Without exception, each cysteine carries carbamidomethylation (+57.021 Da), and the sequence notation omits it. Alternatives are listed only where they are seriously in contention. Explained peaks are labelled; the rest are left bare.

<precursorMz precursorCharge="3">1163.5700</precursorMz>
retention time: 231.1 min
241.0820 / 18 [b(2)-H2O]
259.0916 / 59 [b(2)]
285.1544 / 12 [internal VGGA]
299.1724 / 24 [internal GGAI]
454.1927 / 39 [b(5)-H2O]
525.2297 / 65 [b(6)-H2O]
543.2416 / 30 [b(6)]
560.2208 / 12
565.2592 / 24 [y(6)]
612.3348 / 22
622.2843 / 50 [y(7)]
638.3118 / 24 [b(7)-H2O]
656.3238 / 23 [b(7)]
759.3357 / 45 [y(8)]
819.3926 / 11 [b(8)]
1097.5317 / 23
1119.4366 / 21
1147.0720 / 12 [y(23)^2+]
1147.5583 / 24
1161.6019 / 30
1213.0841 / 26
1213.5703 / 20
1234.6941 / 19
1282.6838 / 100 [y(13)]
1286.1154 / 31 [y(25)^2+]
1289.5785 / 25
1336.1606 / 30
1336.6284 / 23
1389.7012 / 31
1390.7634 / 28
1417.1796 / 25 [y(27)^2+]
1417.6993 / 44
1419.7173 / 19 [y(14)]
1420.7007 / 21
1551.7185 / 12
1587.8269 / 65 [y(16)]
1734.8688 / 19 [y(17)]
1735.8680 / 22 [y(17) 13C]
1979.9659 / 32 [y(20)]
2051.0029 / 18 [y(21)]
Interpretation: EEVGGAIYVFMNQAGTSFPAHPSLLLHGPSGSAF (confidence 0.90)
Precursor error: +0.3 ppm; Taxon: Homo sapiens; Observed mass: 3487.688 Da; Residues whose order the peaks leave open: V3-A6, F10-M11, N12-Q13, G15-S17, P19-A20, P22-L26, P29-F34

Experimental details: The specimen is from Homo sapiens. Conditions of this sample: strain: OVISE; material: cultured cells; genotype: ARID1A mutant with tet-inducible wild-type ARID1A; treatment: vehicle (DMSO); time: 96 h; medium: RPMI 1640 with 10% fetal calf serum. Frag. method: HCD.